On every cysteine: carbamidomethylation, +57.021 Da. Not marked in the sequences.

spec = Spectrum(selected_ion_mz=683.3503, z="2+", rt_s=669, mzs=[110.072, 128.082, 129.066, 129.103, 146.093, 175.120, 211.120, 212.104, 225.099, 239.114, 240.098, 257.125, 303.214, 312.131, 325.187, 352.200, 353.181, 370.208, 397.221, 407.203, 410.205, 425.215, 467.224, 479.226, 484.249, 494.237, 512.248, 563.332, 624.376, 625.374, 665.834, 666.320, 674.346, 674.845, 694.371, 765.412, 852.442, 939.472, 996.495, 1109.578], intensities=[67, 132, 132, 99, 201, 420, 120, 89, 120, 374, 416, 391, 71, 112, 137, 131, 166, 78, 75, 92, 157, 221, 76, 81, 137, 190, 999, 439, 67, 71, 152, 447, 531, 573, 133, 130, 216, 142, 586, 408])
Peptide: QQIGSSAMPYKR
Chance of being right: 0.99
Theoretical neutral mass: 1364.6871 Da
Error: -0.7 ppm
Matched intensity: 58%
Bond coverage: 9 of 11
From protein: Adenylosuccinate lyase (ADSL, P30566)
Location: 285-296
Identified fragments:
175.12  y1
239.11  b2-H2O
240.10  b2-NH3
257.13  b2
303.21  y2
352.20  b3-H2O
353.18  b3-NH3
370.21  b3
410.21  b4-NH3
563.33  y4
674.35  precursor-H2O^2
674.85  precursor-NH3^2
694.37  y5
765.41  y6
852.44  y7
939.47  y8
996.50  y9
1109.58  y10

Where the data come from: The sample under study is from Homo sapiens. Proteins were subjected to digestion with trypsin. Mass spectrometer LTQ Orbitrap Elite, fragmentation HCD.